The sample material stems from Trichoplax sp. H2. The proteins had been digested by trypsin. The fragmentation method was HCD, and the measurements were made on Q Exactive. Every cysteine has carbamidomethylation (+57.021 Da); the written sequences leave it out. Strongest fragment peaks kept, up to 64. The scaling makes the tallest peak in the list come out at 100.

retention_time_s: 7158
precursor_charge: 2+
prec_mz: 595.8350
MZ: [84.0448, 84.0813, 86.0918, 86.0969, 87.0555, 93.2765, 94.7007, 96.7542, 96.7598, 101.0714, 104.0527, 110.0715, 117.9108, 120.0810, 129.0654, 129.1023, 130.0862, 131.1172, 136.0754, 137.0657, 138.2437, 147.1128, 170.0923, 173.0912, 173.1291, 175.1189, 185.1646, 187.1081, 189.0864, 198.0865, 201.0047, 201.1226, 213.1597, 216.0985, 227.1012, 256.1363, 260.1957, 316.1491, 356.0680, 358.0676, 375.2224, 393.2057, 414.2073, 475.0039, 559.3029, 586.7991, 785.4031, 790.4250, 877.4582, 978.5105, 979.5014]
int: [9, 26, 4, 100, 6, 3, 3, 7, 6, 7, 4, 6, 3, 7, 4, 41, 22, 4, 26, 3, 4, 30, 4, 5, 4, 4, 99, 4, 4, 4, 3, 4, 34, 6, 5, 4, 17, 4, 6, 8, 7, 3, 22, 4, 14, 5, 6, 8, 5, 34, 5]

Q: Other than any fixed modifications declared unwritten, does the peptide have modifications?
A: Negative.

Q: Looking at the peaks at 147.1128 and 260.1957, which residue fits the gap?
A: The peaks are 113.0829 apart, matching leucine or isoleucine (L/I) with residue mass 113.0841.

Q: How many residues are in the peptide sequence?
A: The peptide has 11 residues.

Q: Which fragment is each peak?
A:
84.0448 immonium Q-NH3
84.0813 immonium K-NH3
86.0969 immonium L/I
101.0714 immonium Q
129.1023 y1-H2O
130.0862 y1-NH3
147.1128 y1
173.1291 internal-VT-CO
185.1646 a2
189.0864 internal-TS
198.0865 internal-SQ-H2O
201.1226 internal-VT
213.1597 b2
216.0985 internal-SQ
260.1957 y2
316.1491 internal-SID
375.2224 y3
790.4250 y7
877.4582 y8
978.5105 y9

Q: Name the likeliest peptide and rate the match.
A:
- LVTSSQSIDIK - 99%

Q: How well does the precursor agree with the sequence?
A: From the calculated m/z, 595.8350, an error of 0.0 ppm follows.

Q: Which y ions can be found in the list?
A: y1, y2, y3, y7, y8 and y9.

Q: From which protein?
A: Uncharacterized protein (TRIADDRAFT_54404, B3RRX9, Trichoplax adhaerens), residues 173 to 183.